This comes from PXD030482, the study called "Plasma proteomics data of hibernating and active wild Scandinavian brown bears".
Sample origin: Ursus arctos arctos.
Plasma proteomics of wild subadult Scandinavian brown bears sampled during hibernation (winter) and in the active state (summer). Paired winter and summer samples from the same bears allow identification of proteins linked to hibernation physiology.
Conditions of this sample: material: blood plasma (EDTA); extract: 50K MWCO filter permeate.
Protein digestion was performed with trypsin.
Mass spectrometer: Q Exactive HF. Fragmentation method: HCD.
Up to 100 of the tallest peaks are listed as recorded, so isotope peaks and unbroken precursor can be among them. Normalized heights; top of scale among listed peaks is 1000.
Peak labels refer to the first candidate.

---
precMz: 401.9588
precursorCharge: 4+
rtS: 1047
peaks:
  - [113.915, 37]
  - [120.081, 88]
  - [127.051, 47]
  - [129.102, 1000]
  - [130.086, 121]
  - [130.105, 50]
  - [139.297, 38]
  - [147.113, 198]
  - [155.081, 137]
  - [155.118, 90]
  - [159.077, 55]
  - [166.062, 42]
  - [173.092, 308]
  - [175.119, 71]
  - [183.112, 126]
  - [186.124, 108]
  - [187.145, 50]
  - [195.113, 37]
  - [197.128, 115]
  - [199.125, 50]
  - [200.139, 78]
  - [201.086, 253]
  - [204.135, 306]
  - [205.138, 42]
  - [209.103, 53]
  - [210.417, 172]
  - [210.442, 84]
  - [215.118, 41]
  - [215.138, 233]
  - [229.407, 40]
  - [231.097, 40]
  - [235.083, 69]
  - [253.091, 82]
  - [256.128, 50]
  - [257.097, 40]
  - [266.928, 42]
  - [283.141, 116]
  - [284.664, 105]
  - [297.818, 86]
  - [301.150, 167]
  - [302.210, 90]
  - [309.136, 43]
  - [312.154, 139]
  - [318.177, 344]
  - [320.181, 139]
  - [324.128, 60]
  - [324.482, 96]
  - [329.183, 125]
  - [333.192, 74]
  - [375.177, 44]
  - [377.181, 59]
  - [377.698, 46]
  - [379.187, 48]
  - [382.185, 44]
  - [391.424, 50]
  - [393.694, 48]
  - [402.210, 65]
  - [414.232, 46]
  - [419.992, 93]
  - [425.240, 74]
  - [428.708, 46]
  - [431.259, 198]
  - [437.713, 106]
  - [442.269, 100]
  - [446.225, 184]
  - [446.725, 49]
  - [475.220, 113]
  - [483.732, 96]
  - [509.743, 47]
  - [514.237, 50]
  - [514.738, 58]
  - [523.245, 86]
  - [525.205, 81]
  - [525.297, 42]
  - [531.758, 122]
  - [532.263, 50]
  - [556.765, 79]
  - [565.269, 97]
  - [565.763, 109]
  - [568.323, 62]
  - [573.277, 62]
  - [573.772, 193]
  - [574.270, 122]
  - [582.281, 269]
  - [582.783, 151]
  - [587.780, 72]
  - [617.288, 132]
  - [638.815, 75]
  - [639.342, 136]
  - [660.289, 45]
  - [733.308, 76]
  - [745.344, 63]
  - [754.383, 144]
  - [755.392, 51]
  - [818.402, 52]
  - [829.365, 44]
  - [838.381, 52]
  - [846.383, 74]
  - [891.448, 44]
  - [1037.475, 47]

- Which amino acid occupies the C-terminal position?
  Lysine, symbol K.

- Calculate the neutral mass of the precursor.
  Applying (m/z − 1.00728) × 4 yields 1603.806 Da.

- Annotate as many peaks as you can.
  129.10 = y1-H2O; 130.09 = y1-NH3; 130.11 = y1-H2O+i; 147.11 = y1; 159.08 = internal-TG; 173.09 = internal-AE-CO; 183.11 = b2-NH3; 186.12 = y2-H2O; 187.15 = internal-IT-CO; 197.13 = internal-IT-H2O; 200.14 = b2; 201.09 = internal-AE; 204.14 = y2; 205.14 = y2+i; 209.10 = internal-AH; 215.14 = internal-IT; 253.09 = internal-HD; 284.66 = y5²⁺; 297.82 = y8³⁺; 301.15 = y3-NH3; 312.15 = b3-NH3; 318.18 = y3; 320.18 = y6²⁺; 324.13 = internal-HDA; 329.18 = b3; 377.70 = y7²⁺; 414.23 = y4-NH3; 425.24 = b4-NH3; 431.26 = y4; 437.71 = y8-NH3²⁺; 442.27 = b4; 446.23 = y8²⁺; 446.73 = y8²⁺+i; 475.22 = b9-NH3²⁺; 483.73 = b9²⁺; 523.25 = y10-NH3²⁺; 525.30 = b5-H2O; 531.76 = y10²⁺; 532.26 = y10²⁺+i; 568.32 = y5; 573.28 = y11-H2O²⁺; 573.77 = y11-NH3²⁺; 574.27 = y11-NH3²⁺+i; 582.28 = y11²⁺; 582.78 = y11²⁺+i; 587.78 = b11²⁺; 638.82 = y12²⁺; 754.38 = y7; 755.39 = y7+i; 891.45 = y8

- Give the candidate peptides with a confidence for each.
  KAEITGNHDAHLNGK, 99%

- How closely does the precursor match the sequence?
  The calculated m/z comes out at 401.9589, for an error of -0.4 ppm.

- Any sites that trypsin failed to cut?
  No cut occurred after K1, so the count is 1.